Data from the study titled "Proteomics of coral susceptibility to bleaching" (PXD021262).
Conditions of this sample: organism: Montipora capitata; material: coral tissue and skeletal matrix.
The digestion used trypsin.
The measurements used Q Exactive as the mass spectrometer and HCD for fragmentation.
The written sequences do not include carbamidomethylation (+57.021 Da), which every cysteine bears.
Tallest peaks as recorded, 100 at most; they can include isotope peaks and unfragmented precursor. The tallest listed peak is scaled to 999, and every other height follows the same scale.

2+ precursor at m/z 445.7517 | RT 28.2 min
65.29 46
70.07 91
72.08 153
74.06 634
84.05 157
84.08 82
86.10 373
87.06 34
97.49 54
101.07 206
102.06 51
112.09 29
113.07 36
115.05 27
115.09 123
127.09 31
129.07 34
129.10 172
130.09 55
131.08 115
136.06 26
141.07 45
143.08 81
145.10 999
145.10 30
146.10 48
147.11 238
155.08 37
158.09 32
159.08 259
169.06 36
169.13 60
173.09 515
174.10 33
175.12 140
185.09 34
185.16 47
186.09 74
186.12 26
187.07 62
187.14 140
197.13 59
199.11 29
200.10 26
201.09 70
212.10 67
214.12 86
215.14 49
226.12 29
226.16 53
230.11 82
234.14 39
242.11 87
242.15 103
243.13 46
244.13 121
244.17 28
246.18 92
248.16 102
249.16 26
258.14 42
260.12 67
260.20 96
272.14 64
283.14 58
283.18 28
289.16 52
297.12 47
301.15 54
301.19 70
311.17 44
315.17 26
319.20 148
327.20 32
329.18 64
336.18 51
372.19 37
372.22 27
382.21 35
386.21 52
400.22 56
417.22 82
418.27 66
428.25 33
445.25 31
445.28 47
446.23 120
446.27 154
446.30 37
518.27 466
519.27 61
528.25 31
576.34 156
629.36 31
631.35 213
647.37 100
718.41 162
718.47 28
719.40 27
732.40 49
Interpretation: TAAASAVATK (confidence 0.99)
Modified residues: none
Calculated mass: 889.4869 Da
Precursor error: +2.2 ppm
Cleavages seen: 7 of 9
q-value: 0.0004
Precursor neutral mass: 889.489 Da
Peaks accounted for: y1 at 147.11, y2 at 248.16, y3 at 319.20, y4 at 418.27, y6 at 576.34, y7 at 647.37, y8 at 718.41, b2 at 173.09, b3 at 244.13, b4 at 315.17, y1-H2O at 129.10, y1-NH3 at 130.09, y3-H2O at 301.19, y7-H2O at 629.36, b2-H2O at 155.08, b3-H2O at 226.12, a1 at 74.06, a2 at 145.10, int(AAS-H2O) at 212.10, int(AAA) at 214.12, int(AAS) at 230.11, int(AVA) at 242.15, int(SAV) at 258.14, int(AAAS) at 301.15, int(ASAV) at 329.18, imm(V) at 72.08, imm(K-NH3) at 84.08, a2+i at 146.10, b2+i at 174.10, y2+i at 249.16